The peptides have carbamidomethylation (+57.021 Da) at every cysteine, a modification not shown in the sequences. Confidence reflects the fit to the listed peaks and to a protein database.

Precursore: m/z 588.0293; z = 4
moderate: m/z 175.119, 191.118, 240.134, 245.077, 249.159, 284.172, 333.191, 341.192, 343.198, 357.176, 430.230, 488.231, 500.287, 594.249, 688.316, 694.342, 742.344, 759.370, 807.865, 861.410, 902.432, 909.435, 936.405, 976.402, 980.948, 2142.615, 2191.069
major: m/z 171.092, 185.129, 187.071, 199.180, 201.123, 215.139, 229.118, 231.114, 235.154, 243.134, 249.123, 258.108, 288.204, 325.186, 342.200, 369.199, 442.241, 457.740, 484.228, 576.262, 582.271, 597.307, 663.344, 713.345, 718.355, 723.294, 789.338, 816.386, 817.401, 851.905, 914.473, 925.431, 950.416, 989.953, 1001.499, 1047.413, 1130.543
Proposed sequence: ADALEFADEEKESPVEFTGHK (0.99)
Calculated mass: 2348.0808 Da
Error: +3.1 ppm
Backbone bonds with an ion: 12 of 20
Taxon: Homo sapiens
Assigned peaks: y2 +HK = 284.172; y3 +G = 341.192; y4 +T = 442.241; y8 = 914.473; y8 2+ = 457.740; y9 +S = 1001.499; y10 +E = 1130.543; y12 2+ +EK = 694.342; y15 2+ +ADE = 851.905; y16 2+ +F = 925.431; y17 2+ +E = 989.953; b2 +AD = 187.071; b3 +A = 258.108; y17-H2O 2+ = 980.948; b15-NH3 2+ = 807.865

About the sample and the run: Origin (species): Homo sapiens. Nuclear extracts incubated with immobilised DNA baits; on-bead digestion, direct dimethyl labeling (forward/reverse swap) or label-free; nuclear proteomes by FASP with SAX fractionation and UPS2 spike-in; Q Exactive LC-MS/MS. Conditions of this sample: material: peripheral blood mononuclear cell nuclear extract; treatment: none (nuclear proteome); extract: nuclear extract, FASP digest; method: label-free, SAX fractionation; fraction: SAX pH 3. For these spectra the fragmentation method was HCD.